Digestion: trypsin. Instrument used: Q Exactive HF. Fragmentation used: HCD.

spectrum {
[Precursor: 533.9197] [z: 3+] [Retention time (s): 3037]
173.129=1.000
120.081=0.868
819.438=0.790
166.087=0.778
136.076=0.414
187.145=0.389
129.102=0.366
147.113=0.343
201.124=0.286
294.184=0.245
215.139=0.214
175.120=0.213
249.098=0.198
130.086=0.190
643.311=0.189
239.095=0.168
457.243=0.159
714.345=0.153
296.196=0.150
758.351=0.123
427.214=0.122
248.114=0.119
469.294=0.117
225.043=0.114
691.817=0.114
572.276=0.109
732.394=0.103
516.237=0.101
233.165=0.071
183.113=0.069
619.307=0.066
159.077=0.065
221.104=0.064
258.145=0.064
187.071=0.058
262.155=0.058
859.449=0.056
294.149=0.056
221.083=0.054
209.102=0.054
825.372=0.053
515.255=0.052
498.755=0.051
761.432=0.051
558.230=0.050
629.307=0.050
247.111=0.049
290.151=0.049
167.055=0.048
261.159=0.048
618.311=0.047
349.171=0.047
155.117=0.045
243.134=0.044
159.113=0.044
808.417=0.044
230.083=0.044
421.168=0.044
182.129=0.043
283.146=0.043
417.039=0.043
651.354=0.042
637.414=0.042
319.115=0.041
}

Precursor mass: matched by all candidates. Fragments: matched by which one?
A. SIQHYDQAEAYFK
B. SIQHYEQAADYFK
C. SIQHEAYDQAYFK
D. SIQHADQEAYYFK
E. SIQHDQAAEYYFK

The answer is B. b and y ions matched: 5 for A, 9 for B, 4 for C, 4 for D and 4 for E.

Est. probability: 99%
Annotated peaks: imm(F) at 120.08 | y1-H2O+ at 129.10 | y1-NH3+ at 130.09 | imm(Y) at 136.08 | y1+ at 147.11 | int. AD-CO at 159.08 | a2+ at 173.13 | b2-H2O+ at 183.11 | int. AD at 187.07 | b2+ at 201.12 | y2+ at 294.18 | y3+ at 457.24 | int. QHYE at 558.23 | y4+ at 572.28 | b5+ at 629.31 | y5+ at 643.31 | y11-NH3++ at 691.82 | y6+ at 714.35 | b6+ at 758.35 | y7-NH3+ at 825.37